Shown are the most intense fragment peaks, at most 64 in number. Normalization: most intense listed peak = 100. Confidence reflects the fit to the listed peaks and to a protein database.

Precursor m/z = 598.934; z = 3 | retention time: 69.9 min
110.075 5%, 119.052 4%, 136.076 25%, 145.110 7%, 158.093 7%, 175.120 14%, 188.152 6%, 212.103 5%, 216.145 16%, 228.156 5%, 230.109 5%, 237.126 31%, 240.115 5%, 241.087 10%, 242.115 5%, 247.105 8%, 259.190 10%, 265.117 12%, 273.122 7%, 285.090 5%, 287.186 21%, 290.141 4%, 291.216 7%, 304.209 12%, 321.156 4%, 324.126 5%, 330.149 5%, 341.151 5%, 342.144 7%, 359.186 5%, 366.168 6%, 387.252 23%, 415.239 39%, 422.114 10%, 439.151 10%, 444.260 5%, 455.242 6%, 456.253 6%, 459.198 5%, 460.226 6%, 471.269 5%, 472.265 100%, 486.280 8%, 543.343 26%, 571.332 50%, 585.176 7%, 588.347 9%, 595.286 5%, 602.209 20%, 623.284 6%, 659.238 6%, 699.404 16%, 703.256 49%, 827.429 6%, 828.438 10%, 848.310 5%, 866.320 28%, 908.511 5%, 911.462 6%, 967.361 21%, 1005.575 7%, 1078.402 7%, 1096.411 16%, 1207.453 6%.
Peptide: (itraq4)-AAQGVQETYTYC(mmts)DR
Match confidence: confident, 99%
Could also be: nothing close
Modifications: an iTRAQ 4-plex tag on the N-terminus and methylthio (MMTS) blocking on C12 | Formula: C72[13C]3H115N20[15N]O26S2 | Theoretical neutral mass: 1793.7835 Da | Intensity explained: 77% | Cleavages seen: 13 of 13 | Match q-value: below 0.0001 | Taxon: Acidithiobacillus ferrooxidans | Precursor neutral mass: 1793.780 Da
Peak labels:
110.075 5% unknown, 119.052 4% unknown, 136.076 25% immonium Y, 145.110 7% intact tag, 158.093 7% y1-NH3, 175.120 14% y1, 188.152 6% a1, 212.103 5% unknown, 216.145 16% b1, 228.156 5% unknown, 230.109 5% unknown, 237.126 31% int(TY-CO), 240.115 5% unknown, 241.087 10% unknown, 242.115 5% unknown, 247.105 8% unknown, 259.190 10% a2, 265.117 12% int(TY), 273.122 7% y2-NH3, 285.090 5% unknown, 287.186 21% b2, 290.141 4% y2, 291.216 7% unknown, 304.209 12% unknown, 321.156 4% unknown, 324.126 5% unknown, 330.149 5% unknown, 341.151 5% unknown, 342.144 7% unknown, 359.186 5% unknown, 366.168 6% int(TYT), 387.252 23% a3, 415.239 39% b3, 422.114 10% y3-NH3, 439.151 10% y3, 444.260 5% unknown, 455.242 6% b4-NH3, 456.253 6% unknown, 459.198 5% unknown, 460.226 6% unknown, 471.269 5% unknown, 472.265 100% b4, 486.280 8% unknown, 543.343 26% a5, 571.332 50% b5, 585.176 7% y4-NH3, 588.347 9% unknown, 595.286 5% unknown, 602.209 20% y4, 623.284 6% unknown, 659.238 6% unknown, 699.404 16% b6, 703.256 49% y5, 827.429 6% unknown, 828.438 10% b7, 848.310 5% y6-H2O, 866.320 28% y6, 908.511 5% unknown, 911.462 6% b8-H2O, 967.361 21% y7, 1005.575 7% unknown, 1078.402 7% y8-H2O, 1096.411 16% y8, 1207.453 6% y9-NH3.

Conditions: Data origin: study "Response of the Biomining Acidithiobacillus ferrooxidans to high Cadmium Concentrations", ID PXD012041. The sample originates from Acidithiobacillus ferrooxidans ATCC 53993. The peptides result from digestion with trypsin. Spectra were acquired on TripleTOF 5600.